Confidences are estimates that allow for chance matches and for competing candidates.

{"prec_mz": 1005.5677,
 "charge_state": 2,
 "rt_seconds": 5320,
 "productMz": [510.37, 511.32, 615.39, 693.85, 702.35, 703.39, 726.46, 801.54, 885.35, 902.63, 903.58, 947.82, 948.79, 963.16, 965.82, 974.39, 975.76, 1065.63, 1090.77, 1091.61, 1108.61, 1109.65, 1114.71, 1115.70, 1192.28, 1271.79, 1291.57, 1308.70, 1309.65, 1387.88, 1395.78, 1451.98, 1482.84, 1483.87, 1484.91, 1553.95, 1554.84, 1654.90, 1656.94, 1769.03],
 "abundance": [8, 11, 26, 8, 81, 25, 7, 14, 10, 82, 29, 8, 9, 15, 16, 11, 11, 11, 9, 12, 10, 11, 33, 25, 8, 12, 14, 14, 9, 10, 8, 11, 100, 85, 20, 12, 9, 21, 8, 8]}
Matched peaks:
ion	m/z
y5	615.39
y6	702.35
y7	801.54
y8	902.63
y10	1114.71
y14	1482.84
y15	1553.95
y16	1654.90
b11	1108.61
b13	1308.70
b14	1395.78
b5-H2O	510.37
b5-NH3	511.32
b11-H2O	1090.77
b11-NH3	1091.61
y6 isotope	703.39
y8 isotope	903.58
y10 isotope	1115.70
b13 isotope	1309.65
y14 isotope	1483.87
y15 isotope	1554.84
Likeliest peptide: AK[Carbamyl]ITAPDGVLVTVSPETLR (about even) / [Carbamyl]-AKITAPDGVLVTVSPETLR (about even)
Same sequence; the site is what is uncertain.
Precursor neutral mass: 2009.121 Da

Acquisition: Species listed for the study: Triticum aestivum and [Pennisetum] glaucum subsp. monodii. Conditions of this sample: extract: total protein, SDS-PAGE pre-fractionated, in-gel tryptic digest. Protease for the digest: trypsin. The instrument in this experiment was LTQ Orbitrap Elite; ions were fragmented by CID. The fragment scans are low resolution (about ±0.5 m/z).